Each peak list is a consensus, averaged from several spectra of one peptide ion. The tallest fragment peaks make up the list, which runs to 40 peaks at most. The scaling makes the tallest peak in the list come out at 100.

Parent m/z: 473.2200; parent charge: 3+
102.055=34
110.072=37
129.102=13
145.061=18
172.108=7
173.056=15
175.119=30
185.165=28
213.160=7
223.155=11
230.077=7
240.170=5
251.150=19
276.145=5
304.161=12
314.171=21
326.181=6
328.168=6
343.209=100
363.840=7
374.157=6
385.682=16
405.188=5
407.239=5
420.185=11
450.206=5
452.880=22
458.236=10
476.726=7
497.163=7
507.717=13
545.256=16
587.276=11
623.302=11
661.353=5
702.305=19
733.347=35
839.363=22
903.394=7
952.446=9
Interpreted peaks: [(175.12, "y1 +R"), (343.21, "y3 +PA"), (172.11, "y3(2+)"), (458.24, "y4 +D"), (587.28, "y5 +E"), (702.31, "y6 +D"), (839.36, "y7 +H"), (420.19, "y7(2+)"), (952.45, "y8 +L"), (476.73, "y8(2+)"), (545.26, "y9(2+) +H"), (363.84, "y9(3+)"), (623.30, "y11(2+) +GV"), (173.06, "b1 +(carb)-E"), (230.08, "b2 +G"), (326.18, "y3-NH3"), (145.06, "a1"), (223.16, "int HL-CO"), (251.15, "int HL"), (407.24, "int GVHL"), (497.16, "int HDED"), (102.06, "immonium E"), (110.07, "immonium H")]
Ranking:
1. (carb)-EGVHLHDEDPAR (99%)
Chemical formula: C58H88N20O22
Intensity explained: 67%

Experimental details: The sample was taken from Escherichia coli. The method of fragmentation was HCD.